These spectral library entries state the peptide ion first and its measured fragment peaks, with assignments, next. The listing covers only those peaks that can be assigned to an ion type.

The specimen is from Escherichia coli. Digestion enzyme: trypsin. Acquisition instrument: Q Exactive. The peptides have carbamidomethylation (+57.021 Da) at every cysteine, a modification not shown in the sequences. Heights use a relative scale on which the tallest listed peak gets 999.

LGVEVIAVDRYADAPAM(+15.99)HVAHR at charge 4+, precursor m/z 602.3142
136.076	171	immonium Y
143.118	263	a2
171.113	462	b2
175.119	433	y1
270.182	247	b3
286.139	533	GVE internal
383.215	529	y3
385.207	231	GVEV internal
399.224	293	b4
467.738	410	y8^2
471.257	516	y9-CH4SO^2
482.283	433	y4
503.256	999	y9^2
619.339	565	y5
636.988	442	y17^3
670.012	352	y18^3
670.345	629	y18^3 M+1
713.029	210	y19^3
755.871	219	y13^2
820.387	190	y7-NH3
837.412	205	y7
862.915	280	y15^2
863.422	353	y15^2 M+1
866.438	552	y16-CH4SO^2
870.473	197	y8-CH4SO
898.439	496	y16^2
922.978	379	y17-CH4SO^2
934.473	180	y8
954.979	396	y17^2
955.481	688	y17^2 M+1
972.514	192	y18-CH4SO^2
1003.518	233	b19-H2O^2
1004.514	237	y18^2
Conf.: very high, 99%

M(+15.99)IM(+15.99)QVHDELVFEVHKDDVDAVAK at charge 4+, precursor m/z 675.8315
120.081	193	immonium F
129.102	432	y1-H2O
147.113	212	y1
218.150	504	y2
233.132	783	a2
261.127	150	b2
388.256	272	y4
480.753	161	y9^2
508.710	149	b8^2
549.284	302	y10^2
565.254	183	b9^2
598.818	193	y11^2
599.320	260	y11^2 M+1
659.832	525	precursor-CH4SO^4
660.082	818	precursor-CH4SO^4 M+1
660.331	676	precursor-CH4SO^4 M+2
689.347	390	y18^3
733.347	393	b18^3
736.874	558	y13^2
786.409	319	y14^2
814.064	503	y21^3
814.399	999	y8-H2O
832.405	471	y8
842.945	154	y15^2
907.470	186	y16^2
960.503	422	y9
964.985	237	y17^2
1097.562	152	y10
Conf.: very high, 99%